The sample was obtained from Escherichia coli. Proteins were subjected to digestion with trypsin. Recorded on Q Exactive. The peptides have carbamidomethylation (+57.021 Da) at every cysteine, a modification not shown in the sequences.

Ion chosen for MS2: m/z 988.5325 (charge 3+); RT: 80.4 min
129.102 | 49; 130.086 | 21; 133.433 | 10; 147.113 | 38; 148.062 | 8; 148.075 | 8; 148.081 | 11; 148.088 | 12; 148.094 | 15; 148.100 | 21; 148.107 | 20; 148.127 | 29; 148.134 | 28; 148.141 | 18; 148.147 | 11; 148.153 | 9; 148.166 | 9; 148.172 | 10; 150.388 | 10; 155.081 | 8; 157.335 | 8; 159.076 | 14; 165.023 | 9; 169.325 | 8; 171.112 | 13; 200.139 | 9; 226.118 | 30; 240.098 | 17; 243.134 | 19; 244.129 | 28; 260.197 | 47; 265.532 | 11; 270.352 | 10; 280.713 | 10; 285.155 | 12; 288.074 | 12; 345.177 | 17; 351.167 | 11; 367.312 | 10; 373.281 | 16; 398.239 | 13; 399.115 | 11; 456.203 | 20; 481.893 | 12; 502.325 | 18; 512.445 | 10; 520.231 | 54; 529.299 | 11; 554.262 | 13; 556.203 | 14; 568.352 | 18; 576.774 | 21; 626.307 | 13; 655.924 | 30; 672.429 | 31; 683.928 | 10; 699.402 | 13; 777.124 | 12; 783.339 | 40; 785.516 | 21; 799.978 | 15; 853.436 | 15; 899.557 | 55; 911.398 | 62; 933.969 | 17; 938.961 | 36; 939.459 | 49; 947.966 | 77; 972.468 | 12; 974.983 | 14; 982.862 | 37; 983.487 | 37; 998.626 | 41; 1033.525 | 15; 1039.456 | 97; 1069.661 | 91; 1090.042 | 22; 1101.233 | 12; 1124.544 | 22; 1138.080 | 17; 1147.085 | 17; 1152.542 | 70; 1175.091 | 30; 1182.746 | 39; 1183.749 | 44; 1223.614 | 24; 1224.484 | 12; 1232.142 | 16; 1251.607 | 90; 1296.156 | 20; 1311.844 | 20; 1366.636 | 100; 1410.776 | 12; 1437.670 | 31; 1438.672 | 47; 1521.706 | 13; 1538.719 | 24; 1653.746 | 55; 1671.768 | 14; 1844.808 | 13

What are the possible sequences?
#1 [Gln->pyro-Glu]-QQSNDRAQQIVDATDKLAVNIGLEILK - secure, 99%

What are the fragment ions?
mz,ion
1366.636,b(12)+
1039.456,b(9)+
1069.661,y(10)+
1251.607,b(11)+
947.966,b(17)++
1152.542,b(10)+
911.398,b(8)+
1653.746,b(15)+
899.557,y(8)+
520.231,b(9)++
129.102,y(1)-H2O+
939.459,b(17)-NH3++
1438.672,b(13)+ isotope
260.197,y(2)+
1183.749,y(11)+ isotope
998.626,y(9)+
783.339,b(7)+
1182.746,y(11)+
147.113,y(1)+
982.862,parent-NH3+++
983.487,b(18)++
938.961,b(17)-H2O++
1437.670,b(13)+
672.429,y(6)+
655.924,y(12)++
1175.091,b(22)++
244.129,int(DK)
1223.614,a(11)+
1538.719,b(14)+
1090.042,b(20)++
1124.544,a(10)+
576.774,b(10)++
785.516,y(7)+
130.086,y(1)-NH3+
1296.156,b(24)++
456.203,b(8)++
243.134,int(LE)
502.325,y(4)+
345.177,int(TDK)
240.098,b(2)+
1138.080,b(21)-NH3++
373.281,y(3)+
556.203,b(5)+
398.239,int(LAVN)
1521.706,b(14)-NH3+
171.112,int(AV)
626.307,b(11)++
285.155,int(AVN)